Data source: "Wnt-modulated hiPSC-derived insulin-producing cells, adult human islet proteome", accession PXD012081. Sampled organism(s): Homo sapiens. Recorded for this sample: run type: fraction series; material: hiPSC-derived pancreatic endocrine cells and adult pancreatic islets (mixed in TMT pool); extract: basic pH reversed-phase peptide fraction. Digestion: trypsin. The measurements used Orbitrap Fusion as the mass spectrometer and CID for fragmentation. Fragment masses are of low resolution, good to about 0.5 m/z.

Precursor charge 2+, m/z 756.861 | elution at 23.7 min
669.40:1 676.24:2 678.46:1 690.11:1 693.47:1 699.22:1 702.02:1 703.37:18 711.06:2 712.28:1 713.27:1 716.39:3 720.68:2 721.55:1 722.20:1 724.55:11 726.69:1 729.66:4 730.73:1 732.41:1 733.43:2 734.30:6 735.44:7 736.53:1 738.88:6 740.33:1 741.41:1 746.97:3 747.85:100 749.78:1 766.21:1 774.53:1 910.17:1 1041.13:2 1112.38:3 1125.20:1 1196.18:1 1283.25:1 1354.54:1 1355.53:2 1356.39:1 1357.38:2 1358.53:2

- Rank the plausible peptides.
  [TMT6plex]-SAGC[Carbamidomethyl]AAYMAPER
How sure: very high

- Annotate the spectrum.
  747.85 parent-18^2 | 1112.38 b9 | 746.97 b6